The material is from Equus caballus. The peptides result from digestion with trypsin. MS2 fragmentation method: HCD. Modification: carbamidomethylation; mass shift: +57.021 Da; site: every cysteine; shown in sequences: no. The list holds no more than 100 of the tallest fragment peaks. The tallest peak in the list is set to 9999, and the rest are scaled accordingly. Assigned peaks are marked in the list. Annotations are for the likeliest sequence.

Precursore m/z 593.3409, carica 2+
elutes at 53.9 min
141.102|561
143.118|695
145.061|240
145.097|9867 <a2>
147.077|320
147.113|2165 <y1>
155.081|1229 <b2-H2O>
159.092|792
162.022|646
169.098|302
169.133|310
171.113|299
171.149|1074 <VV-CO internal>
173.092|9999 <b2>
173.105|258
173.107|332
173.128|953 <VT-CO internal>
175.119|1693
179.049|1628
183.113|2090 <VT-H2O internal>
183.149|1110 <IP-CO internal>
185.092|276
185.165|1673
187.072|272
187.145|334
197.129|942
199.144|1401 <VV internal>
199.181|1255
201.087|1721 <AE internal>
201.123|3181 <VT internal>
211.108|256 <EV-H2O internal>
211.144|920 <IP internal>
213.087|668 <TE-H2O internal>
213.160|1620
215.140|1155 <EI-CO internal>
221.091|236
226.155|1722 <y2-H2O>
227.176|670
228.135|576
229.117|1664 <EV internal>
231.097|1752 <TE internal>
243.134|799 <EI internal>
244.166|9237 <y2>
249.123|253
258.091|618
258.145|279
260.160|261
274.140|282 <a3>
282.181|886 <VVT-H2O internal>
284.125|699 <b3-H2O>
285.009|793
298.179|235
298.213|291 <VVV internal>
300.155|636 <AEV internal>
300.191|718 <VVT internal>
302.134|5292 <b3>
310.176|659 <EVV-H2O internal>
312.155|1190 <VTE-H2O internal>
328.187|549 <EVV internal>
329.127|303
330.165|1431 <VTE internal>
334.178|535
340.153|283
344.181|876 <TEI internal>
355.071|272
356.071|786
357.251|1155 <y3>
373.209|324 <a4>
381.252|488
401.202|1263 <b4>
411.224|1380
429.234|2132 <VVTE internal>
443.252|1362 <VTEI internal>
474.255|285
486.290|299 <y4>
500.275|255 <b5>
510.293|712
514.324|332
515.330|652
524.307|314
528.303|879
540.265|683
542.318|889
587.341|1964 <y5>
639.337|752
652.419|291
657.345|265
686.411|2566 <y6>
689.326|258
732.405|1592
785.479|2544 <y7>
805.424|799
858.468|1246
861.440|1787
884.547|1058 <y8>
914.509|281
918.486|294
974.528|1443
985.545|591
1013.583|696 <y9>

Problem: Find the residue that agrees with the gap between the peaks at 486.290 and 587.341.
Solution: The gap is 101.051, which matches threonine (T), residue mass 101.048.

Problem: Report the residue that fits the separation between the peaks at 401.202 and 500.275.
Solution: The gap equals 99.073 and corresponds to valine (V), which has a residue mass of 99.068.

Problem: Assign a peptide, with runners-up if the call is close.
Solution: TAEVVVTEIPK
ID confidence: 99%
Other candidates: none

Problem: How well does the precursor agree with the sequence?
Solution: Error +1.7 ppm vs. calculated m/z 593.3399.

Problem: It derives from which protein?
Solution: 60 kDa heat shock protein, mitochondrial (HSPD1, A0A9L0S8L8), residues 555 to 565 (other genes whose proteins hold it: 1).

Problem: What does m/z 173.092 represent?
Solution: The identity of the m/z 173.092 peak is b2: the first 2 residues (TA), charge 1+.